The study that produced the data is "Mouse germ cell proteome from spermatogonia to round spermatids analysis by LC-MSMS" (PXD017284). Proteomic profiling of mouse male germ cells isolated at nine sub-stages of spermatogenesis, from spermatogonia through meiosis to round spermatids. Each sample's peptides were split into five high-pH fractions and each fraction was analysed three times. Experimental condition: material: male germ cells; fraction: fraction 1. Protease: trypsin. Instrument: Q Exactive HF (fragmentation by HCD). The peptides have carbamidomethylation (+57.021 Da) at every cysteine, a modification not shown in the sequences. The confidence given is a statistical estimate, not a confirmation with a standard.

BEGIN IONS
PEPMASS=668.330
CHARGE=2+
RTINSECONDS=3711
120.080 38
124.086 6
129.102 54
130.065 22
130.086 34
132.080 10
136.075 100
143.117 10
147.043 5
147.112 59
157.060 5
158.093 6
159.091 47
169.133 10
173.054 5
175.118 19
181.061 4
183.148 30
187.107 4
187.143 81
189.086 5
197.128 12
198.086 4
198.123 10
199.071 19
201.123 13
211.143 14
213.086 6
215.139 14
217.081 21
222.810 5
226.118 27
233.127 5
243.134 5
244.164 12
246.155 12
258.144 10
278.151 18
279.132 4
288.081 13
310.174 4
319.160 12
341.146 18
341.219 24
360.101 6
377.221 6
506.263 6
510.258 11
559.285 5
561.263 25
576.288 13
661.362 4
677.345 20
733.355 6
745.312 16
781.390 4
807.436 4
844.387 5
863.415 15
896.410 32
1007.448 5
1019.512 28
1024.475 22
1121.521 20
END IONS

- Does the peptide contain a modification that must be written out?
  No modifications to list.

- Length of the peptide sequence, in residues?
  11 amino acid residues.

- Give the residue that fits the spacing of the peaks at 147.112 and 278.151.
  It works out to 131.039, which fits methionine (M) (residue mass 131.040).

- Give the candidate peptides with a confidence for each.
  TLPQDFQEVMK (99%)

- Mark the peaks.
  y(1) (147.112) | y(2) (278.151) | y(3) (377.221) | y(4) (506.263) | y(6) (781.390) | y(7) (896.410) | y(8) (1024.475) | y(9) (1121.521) | y(9)^2+ (561.263) | b(2) (215.139) | y(1)-H2O (129.102) | y(1)-NH3 (130.086) | y(8)-NH3 (1007.448) | b(2)-H2O (197.128) | a(2) (187.143) | int. PQD (341.146) | int. PQDFQE (745.312) | imm F (120.080)

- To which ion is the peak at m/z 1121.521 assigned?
  At m/z 1121.521 the ion is y(9), which denotes the last 9 residues (PQDFQEVMK), charge 1+.

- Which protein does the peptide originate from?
  SCAN domain containing 3 (Zbed5, B2RPU8), residues 444 to 454.

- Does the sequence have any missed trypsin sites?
  The peptide contains none.

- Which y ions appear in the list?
  y1, y2, y3, y4, y6, y7, y8 and y9.